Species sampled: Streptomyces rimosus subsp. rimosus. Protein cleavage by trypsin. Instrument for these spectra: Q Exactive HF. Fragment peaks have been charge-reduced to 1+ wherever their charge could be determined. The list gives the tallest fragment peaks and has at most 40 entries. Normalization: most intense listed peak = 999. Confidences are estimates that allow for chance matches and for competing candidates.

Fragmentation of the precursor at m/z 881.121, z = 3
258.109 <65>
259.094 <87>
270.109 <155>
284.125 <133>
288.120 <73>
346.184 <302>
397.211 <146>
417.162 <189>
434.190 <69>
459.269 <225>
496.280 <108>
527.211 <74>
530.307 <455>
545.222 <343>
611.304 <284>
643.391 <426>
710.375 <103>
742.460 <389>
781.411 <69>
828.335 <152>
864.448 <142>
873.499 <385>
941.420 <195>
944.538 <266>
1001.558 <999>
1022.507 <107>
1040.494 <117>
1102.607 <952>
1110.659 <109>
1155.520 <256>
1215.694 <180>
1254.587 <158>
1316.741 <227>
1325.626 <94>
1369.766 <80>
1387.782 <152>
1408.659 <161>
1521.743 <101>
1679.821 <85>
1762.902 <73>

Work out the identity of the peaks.
346.184 [y3] | 459.269 [y4] | 530.307 [y5] | 643.391 [y6] | 742.460 [y7] | 873.499 [y8] | 944.538 [y9] | 1001.558 [y10] | 1102.607 [y11] | 1215.694 [y12] | 1316.741 [y13] | 1387.782 [y14] | 288.120 [b3] | 417.162 [b4] | 545.222 [b5] | 828.335 [b8] | 941.420 [b9] | 1040.494 [b10] | 1155.520 [b11] | 1254.587 [b12] | 1325.626 [b13] | 1369.766 [y14-H2O] | 270.109 [b3-H2O] | 527.211 [b5-H2O] | 1408.659 [b14-H2O] | 1521.743 [b15-H2O] | 1679.821 [b17-H2O] | 258.109 [int EQ] | 259.094 [int EE] | 284.125 [int PDA] | 397.211 [int PDAI] | 496.280 [int PDAIV] | 611.304 [int PDAIVD]

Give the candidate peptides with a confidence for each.
* ASEEQPDAIVDVATLTGAMVLALGNR (confidence 99%)

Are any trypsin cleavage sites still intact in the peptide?
No, none.

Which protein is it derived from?
Probable cytosol aminopeptidase (pepA, A0ABY3Z7W7), residues 372 to 397.

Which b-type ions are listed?
b3, b4, b5, b8, b9, b10, b11, b12 and b13.